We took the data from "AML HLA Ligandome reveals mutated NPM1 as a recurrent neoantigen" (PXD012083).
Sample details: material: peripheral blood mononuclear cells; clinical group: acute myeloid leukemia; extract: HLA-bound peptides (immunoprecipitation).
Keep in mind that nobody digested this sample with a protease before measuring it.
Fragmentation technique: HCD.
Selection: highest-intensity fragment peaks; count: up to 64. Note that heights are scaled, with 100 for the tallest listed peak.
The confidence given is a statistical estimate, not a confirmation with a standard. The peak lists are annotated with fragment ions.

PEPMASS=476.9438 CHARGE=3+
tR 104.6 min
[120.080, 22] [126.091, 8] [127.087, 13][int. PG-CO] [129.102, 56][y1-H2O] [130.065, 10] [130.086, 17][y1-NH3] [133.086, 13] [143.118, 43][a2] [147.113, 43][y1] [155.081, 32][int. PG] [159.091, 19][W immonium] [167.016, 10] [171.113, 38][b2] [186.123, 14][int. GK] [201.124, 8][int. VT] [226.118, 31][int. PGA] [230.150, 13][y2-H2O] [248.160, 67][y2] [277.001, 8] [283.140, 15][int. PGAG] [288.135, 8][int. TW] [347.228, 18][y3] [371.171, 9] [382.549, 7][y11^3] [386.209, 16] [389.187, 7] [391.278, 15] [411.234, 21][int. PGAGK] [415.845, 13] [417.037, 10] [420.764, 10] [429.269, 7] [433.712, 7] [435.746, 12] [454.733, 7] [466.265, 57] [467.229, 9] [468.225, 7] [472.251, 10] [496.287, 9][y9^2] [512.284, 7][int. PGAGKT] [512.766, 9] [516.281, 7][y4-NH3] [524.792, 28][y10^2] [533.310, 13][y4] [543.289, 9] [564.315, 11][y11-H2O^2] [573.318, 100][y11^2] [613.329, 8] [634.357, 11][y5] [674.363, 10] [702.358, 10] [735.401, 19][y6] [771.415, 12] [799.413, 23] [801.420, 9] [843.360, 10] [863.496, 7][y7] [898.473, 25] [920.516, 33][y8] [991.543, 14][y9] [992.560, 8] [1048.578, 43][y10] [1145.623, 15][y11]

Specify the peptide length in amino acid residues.
A total of 14 residues.

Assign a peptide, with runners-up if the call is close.
IGLPGAGKTTWVTK
Confidence in the match: confident
Could also be: none in contention